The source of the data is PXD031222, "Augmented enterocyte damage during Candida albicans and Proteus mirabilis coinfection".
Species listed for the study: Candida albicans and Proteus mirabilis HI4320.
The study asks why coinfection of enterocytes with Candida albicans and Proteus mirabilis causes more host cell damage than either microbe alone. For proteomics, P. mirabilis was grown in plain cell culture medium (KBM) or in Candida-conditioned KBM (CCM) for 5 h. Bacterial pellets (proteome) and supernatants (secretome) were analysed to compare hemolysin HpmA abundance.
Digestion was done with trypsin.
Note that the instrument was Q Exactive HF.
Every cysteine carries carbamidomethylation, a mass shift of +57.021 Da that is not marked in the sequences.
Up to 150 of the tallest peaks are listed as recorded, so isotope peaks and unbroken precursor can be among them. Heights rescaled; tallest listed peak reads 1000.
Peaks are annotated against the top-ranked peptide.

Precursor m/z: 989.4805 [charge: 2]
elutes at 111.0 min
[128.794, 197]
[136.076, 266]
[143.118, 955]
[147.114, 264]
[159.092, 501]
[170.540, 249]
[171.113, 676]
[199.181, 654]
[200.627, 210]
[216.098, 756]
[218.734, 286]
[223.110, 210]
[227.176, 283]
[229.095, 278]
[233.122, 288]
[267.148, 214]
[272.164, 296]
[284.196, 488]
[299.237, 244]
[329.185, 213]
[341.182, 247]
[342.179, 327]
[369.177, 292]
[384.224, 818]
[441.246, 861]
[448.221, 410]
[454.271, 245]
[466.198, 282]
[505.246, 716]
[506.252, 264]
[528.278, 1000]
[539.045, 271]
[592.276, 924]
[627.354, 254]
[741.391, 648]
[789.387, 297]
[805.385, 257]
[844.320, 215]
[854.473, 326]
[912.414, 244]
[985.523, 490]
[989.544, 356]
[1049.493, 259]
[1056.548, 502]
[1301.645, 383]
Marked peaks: [(147.114, "y1"), (448.221, "y4"), (505.246, "y5"), (592.276, "y6"), (805.385, "y8"), (1049.493, "y10"), (171.113, "b2"), (272.164, "b3"), (384.224, "y4-CH4SO"), (441.246, "y5-CH4SO"), (528.278, "y6-CH4SO"), (741.391, "y8-CH4SO"), (854.473, "y9-CH4SO"), (1056.548, "y11-CH4SO"), (369.177, "b4-NH3"), (912.414, "b9-NH3"), (143.118, "a2"), (329.185, "internal-ITN"), (341.182, "internal-VSGP"), (342.179, "internal-NLN"), (506.252, "y5 M+1")]
Ranking:
* GITNLNNMAMINVSGPGM[Oxidation]K: 0.90
PTMs: oxidation on M18
Theoretical neutral mass: 1976.9482 Da
Explained intensity: 57%
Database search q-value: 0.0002
Protein: Bifunctional aspartokinase/homoserine dehydrogenase (thrA, B1VJ39)
Location: 308-326
Precursor neutral mass: 1976.946 Da
Residues the ladder does not order: G1-I2, N4-A9, M10-I11, N12-V13, P16-M18